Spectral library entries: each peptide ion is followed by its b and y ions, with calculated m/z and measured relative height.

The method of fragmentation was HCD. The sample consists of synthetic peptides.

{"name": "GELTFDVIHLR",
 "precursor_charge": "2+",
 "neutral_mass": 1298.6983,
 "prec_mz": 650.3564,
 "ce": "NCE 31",
 "mass": [175.1190,187.0713,288.2030,300.1554,401.2031,425.2619,450.2585,500.7823,538.3460,557.3244,637.4144,752.4413,899.5098,1000.5574,1113.6415],
 "abundance": [1400,5298,1300,2500,2500,4600,1801,3000,4099,2500,4199,8198,10000,9199,1801],
 "label": ["y1","b2","y2","b3","b4","y3","y7 2+","y8 2+","y4","y9 2+","y5","y6","y7","y8","y9"]}

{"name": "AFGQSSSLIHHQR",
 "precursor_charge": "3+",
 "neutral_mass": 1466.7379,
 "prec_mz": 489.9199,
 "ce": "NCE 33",
 "mass": [175.1190,219.1128,220.6219,276.1343,289.1513,303.1775,345.6934,402.2354,440.2365,445.7514,489.2674,532.7834,577.2953,596.8127,625.3234,690.3794,698.8577,803.4635,890.4955,977.5275,1064.5596],
 "abundance": [1000,2500,100,400,900,1400,400,600,3899,1000,1899,5000,6001,800,10000,2500,600,900,1100,1100,2100],
 "label": ["y1","b2","y3 2+","b3","y4 2+","y2","y5 2+","y6 2+","y3","y7 2+","y8 2+","y9 2+","y4","y10 2+","y11 2+","y5","y12 2+","y6","y7","y8","y9"]}

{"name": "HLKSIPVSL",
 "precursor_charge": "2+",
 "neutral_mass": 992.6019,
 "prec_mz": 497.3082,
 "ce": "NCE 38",
 "mass": [110.0706,132.1019,219.1339,251.1503,338.7107,379.2452,388.2449,415.2551,466.2773,579.3613,775.4825],
 "abundance": [7300,5898,9800,10000,1801,2200,500,1801,2100,2900,500],
 "label": ["immonium H","y1","y2","b2","b6 2+","b3","b7 2+","y4","b4","b5","b7"]}

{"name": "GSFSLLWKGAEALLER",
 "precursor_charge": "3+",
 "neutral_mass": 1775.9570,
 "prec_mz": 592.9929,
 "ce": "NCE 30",
 "mass": [145.0608,175.1190,292.1292,304.1616,379.1612,417.2456,492.2453,493.7851,530.3297,586.8248,601.3668,605.3293,643.3668,680.8666,699.9088,730.4094,743.4248,791.4086,801.4465,816.9590,858.4680,860.4750,976.5251,986.5629,1047.5621,1172.6422,1176.6047,1247.6418],
 "abundance": [1200,900,800,800,1000,2800,600,4199,1899,5698,2600,200,6401,100,5400,2200,8398,100,1100,2700,10000,700,200,2900,100,1200,100,100],
 "label": ["b2","y1","b3","y2","b4","y3","b5","y9 2+","y4","y10 2+","y5","b6","y11 2+","b13 2+","y12 2+","y6","y13 2+","b7","y7","y14 2+","y8","y15 2+","b9","y9","b10","y10","b11","b12"]}

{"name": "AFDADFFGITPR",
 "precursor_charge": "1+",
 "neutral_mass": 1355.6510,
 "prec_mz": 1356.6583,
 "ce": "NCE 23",
 "mass": [272.1717,373.2194,543.3250,667.2722,814.3406,837.4617,871.3621,952.4887,984.4462,1023.5258,1085.4939,1138.5527],
 "abundance": [900,500,200,200,200,10000,400,300,600,8501,700,600],
 "label": ["y2","y3","y5","b6","b7","y7","b8","y8","b9","y9","b10","y10"]}

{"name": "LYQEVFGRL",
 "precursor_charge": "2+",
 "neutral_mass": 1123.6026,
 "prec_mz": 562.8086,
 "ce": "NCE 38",
 "mass": [132.1019,246.6501,277.1547,288.2030,296.1843,345.2245,405.2133,492.2929,534.2559,591.3613,720.4039,848.4625,1011.5258],
 "abundance": [100,200,1801,500,200,4199,900,8501,300,7798,9199,10000,2200],
 "label": ["y1","y4 2+","b2","y2","y5 2+","y3","b3","y4","b4","y5","y6","y7","y8"]}